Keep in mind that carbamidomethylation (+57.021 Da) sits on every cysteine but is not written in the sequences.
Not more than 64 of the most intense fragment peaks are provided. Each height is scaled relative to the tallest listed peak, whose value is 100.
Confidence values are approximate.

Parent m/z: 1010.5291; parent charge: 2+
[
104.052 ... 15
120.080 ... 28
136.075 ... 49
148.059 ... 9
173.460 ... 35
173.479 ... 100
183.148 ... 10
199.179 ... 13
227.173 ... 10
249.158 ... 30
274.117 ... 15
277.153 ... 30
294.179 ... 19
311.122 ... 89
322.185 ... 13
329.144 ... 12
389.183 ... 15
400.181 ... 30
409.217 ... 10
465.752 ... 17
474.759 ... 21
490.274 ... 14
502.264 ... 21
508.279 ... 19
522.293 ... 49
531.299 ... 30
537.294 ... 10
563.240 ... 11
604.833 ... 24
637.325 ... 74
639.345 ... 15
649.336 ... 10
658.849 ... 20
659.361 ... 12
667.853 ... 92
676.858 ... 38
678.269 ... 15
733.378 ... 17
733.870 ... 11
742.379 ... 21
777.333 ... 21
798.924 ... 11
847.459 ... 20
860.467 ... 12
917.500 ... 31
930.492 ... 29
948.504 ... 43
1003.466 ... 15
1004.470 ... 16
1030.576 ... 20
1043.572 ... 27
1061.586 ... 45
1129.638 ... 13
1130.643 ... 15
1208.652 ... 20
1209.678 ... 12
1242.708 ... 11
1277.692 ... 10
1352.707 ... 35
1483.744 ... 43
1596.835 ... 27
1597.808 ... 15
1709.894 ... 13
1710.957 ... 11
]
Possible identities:
- LAHSVEPLTIFSGMLLYE | 99%
Modified residues: none; Elemental formula: C94H146N20O27S; Theoretical neutral mass: 2019.0387 Da; Mass error: +2.4 ppm; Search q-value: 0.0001; Neutral mass: 2019.044 Da; Residues whose order the peaks leave open: L1-H3, P7-L8, S12-G13
Interpreted peaks:
[
104.052 ... 15 Imm-M
120.080 ... 28 Imm-F
136.075 ... 49 Imm-Y
148.059 ... 9 y1
173.460 ... 35 none
173.479 ... 100 none
183.148 ... 10 none
199.179 ... 13 internal LL-CO
227.173 ... 10 internal LL
249.158 ... 30 internal LY-CO
274.117 ... 15 none
277.153 ... 30 internal LY
294.179 ... 19 none
311.122 ... 89 y2
322.185 ... 13 b3
329.144 ... 12 none
389.183 ... 15 internal SGML
400.181 ... 30 none
409.217 ... 10 b4
465.752 ... 17 b9-H2O++
474.759 ... 21 b9++
490.274 ... 14 b5-H2O
502.264 ... 21 none
508.279 ... 19 b5
522.293 ... 49 b10-H2O++
531.299 ... 30 b10++
537.294 ... 10 none
563.240 ... 11 none
604.833 ... 24 b11++
637.325 ... 74 b6
639.345 ... 15 b12-H2O++
649.336 ... 10 none
658.849 ... 20 none
659.361 ... 12 none
667.853 ... 92 b13-H2O++
676.858 ... 38 b13++
678.269 ... 15 none
733.378 ... 17 b14-H2O++
733.870 ... 11 none
742.379 ... 21 b14++
777.333 ... 21 none
798.924 ... 11 b15++
847.459 ... 20 b8
860.467 ... 12 none
917.500 ... 31 none
930.492 ... 29 b9-H2O
948.504 ... 43 b9
1003.466 ... 15 none
1004.470 ... 16 none
1030.576 ... 20 none
1043.572 ... 27 b10-H2O
1061.586 ... 45 b10
1129.638 ... 13 none
1130.643 ... 15 none
1208.652 ... 20 b11
1209.678 ... 12 none
1242.708 ... 11 none
1277.692 ... 10 b12-H2O
1352.707 ... 35 b13
1483.744 ... 43 b14
1596.835 ... 27 b15
1597.808 ... 15 none
1709.894 ... 13 none
1710.957 ... 11 none
]

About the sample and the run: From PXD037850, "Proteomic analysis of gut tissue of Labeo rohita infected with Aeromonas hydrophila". The sample originates from Labeo rohita. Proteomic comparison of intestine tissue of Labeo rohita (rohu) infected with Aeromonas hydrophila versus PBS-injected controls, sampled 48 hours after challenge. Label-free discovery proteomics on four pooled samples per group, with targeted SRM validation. Experimental condition: material: intestine tissue; treatment: vehicle (PBS injection); time: 48 hours post infection. The proteins had been digested by trypsin. Fragmentation by HCD; spectra measured on Orbitrap Fusion.